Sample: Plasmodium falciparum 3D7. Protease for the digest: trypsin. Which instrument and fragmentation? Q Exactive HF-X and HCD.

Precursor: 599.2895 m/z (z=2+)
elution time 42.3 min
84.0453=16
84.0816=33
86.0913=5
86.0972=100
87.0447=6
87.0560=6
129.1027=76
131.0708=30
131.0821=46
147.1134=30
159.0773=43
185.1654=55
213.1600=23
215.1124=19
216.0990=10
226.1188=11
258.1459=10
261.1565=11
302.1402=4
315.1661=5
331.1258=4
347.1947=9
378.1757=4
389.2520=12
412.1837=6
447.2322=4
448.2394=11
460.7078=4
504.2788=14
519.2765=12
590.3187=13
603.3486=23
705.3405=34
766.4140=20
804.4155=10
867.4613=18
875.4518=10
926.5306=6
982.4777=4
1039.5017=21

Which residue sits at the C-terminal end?
Arginine, written R.

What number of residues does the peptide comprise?
Number of residues: 11.

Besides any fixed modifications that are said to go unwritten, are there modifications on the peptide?
The answer is no.

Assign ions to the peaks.
y3	389.2520
y4	504.2788
y5	603.3486
y6	766.4140
y7	867.4613
y8	982.4777
y9	1039.5017
b2	159.0773
b3	216.0990
b4	331.1258
a2	131.0821
imm. L/I	86.0972

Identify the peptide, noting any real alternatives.
SAGDTYVDTLR (0.99)

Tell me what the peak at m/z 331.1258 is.
The ion observed at m/z 331.1258 is b4. It represents the first 4 residues (SAGD), charge 1+.

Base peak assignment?
The m/z 86.0972 peak is imm. L/I, meaning the immonium ion of leucine or isoleucine.